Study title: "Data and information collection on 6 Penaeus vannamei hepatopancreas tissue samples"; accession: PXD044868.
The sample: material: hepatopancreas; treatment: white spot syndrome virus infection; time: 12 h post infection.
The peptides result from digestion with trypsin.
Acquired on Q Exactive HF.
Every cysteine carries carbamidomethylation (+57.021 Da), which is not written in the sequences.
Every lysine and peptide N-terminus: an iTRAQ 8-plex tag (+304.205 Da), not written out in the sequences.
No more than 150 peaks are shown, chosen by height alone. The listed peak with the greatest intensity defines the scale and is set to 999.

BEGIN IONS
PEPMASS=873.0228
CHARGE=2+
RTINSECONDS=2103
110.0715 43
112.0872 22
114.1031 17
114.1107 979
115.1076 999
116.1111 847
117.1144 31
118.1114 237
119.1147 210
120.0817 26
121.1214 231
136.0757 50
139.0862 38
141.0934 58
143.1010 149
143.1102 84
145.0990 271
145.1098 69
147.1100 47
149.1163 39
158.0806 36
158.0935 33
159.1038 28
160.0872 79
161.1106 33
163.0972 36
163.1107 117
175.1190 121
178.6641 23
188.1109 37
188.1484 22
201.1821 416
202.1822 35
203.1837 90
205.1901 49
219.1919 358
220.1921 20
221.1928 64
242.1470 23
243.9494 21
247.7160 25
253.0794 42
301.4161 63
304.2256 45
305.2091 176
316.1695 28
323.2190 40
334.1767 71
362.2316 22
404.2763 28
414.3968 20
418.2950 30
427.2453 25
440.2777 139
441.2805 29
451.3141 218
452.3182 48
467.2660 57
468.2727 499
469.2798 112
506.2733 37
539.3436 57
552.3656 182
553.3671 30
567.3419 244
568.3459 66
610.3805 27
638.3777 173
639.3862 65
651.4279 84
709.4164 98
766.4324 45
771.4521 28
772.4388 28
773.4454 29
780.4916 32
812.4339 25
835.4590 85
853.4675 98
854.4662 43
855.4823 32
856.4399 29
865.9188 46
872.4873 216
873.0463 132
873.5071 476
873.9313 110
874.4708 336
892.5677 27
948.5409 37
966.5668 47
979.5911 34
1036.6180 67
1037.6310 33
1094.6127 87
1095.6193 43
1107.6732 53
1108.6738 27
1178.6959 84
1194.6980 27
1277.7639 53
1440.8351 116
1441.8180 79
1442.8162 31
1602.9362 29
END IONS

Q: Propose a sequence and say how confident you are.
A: YVAAGSIQVTK 99%

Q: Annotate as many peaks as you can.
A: 115.1076 -> tag reporter, 114.1107 -> tag reporter, 116.1111 -> tag reporter, 468.2727 -> b1, 567.3419 -> b2, 118.1114 -> tag reporter, 121.1214 -> tag reporter, 451.3141 -> y1, 119.1147 -> tag reporter, 552.3656 -> y2, 305.2091 -> whole tag, 638.3777 -> b3, 440.2777 -> a1, 469.2798 -> b1 isotope, 853.4675 -> b6, 709.4164 -> b4, 1094.6127 -> b8, 835.4590 -> b6-H2O, 1178.6959 -> y9, 651.4279 -> y3, 1036.6180 -> y7, 568.3459 -> b2 isotope, 639.3862 -> b3 isotope, 539.3436 -> a2, 1277.7639 -> y10, 1107.6732 -> y8, 136.0757 -> immonium Y, 452.3182 -> y1 isotope, 966.5668 -> b7, 766.4324 -> b5, 854.4662 -> b6 isotope, 1095.6193 -> b8 isotope, 948.5409 -> b7-H2O, 979.5911 -> y6, 117.1144 -> tag reporter, 553.3671 -> y2 isotope, 441.2805 -> a1 isotope, 892.5677 -> y5, 1108.6738 -> y8 isotope, 610.3805 -> a3, 242.1470 -> internal IQ, 114.1031 -> tag reporter

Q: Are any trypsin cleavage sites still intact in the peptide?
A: No.

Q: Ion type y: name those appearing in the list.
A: y1, y2, y3, y5, y6, y7, y8, y9 and y10.